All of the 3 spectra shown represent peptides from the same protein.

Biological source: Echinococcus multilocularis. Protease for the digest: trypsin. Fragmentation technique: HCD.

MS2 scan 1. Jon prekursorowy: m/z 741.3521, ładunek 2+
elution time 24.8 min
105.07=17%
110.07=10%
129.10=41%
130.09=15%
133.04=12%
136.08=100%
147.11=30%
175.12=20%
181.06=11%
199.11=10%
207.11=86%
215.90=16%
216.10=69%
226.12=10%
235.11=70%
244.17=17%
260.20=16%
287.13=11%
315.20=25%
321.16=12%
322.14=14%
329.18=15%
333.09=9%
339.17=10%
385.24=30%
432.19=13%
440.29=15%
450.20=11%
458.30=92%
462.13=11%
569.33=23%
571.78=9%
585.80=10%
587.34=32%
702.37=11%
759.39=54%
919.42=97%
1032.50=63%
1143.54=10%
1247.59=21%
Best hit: YASQLC(cam)GDEPTLK (0.99)
Labelled peaks:
ion	m/z
y1-H2O	129.10
y1-NH3	130.09
immonium C(cam)	133.04
immonium Y	136.08
y1	147.11
int PT	199.11
a2	207.11
int SQ	216.10
b2	235.11
y2	260.20
int ASQ	287.13
b3	322.14
int SQL	329.18
int C(cam)GD	333.09
b4-H2O	432.19
y4-H2O	440.29
b4	450.20
y4	458.30
int C(cam)GDE	462.13
y5-H2O	569.33
y10-H2O²⁺	571.78
y5	587.34
y6	702.37
y7	759.39
y8	919.42
y9	1032.50
y10-NH3	1143.54
y11	1247.59

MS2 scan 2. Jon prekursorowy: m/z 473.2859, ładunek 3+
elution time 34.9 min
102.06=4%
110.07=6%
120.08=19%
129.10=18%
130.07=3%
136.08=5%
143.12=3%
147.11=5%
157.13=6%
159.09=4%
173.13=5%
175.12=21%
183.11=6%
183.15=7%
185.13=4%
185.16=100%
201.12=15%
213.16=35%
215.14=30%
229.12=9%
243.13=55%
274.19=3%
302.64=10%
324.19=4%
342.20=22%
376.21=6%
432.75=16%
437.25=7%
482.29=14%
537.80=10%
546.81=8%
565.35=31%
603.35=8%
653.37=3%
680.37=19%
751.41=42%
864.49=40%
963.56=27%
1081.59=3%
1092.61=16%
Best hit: IVIEVLADKYVR (0.99)
Labelled peaks:
ion	m/z
immonium E	102.06
immonium Y	136.08
int LA-CO	157.13
y1	175.12
int LA	185.13
a2	185.16
int EV-CO	201.12
b2	213.16
int IE-CO	215.14
int EV	229.12
int IE	243.13
y2	274.19
int VIE-H2O	324.19
int VIE	342.20
y6²⁺	376.21
y7²⁺	432.75
y3	437.25
y8²⁺	482.29
y9-H2O²⁺	537.80
y9²⁺	546.81
y4	565.35
y10²⁺	603.35
y5	680.37
y6	751.41
y7	864.49
y8	963.56
y9	1092.61

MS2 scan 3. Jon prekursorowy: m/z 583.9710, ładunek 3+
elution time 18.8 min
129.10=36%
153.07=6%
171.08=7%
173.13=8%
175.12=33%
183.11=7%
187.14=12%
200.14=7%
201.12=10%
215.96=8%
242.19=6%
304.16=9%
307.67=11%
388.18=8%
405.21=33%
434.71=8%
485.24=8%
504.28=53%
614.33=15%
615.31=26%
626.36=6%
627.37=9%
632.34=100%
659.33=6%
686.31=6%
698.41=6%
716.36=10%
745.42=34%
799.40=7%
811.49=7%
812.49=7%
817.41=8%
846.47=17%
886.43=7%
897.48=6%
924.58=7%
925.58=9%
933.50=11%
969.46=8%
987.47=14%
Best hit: ISDKGSAGTSTIQVTER (0.99)
Labelled peaks:
ion	m/z
a2	173.13
y1	175.12
b2-H2O	183.11
b2	201.12
y2	304.16
y5-H2O²⁺	307.67
y3-NH3	388.18
y3	405.21
y4	504.28
y5-H2O	614.33
y5-NH3	615.31
y5	632.34
b7	659.33
b8	716.36
y6	745.42
b9-H2O	799.40
b9	817.41
y7	846.47
b10-H2O	886.43
y8	933.50
b11-H2O	987.47

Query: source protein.
Galectin carbohydrate recognition domain (EmuJ_000226500, A0A087W1R9).

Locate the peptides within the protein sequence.
IVIEVLADKYVR (41-52), ISDKGSAGTSTIQVTER (422-438), YASQLCGDEPTLK (1009-1021).

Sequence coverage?
In residues: 42 of 1291, or 3%.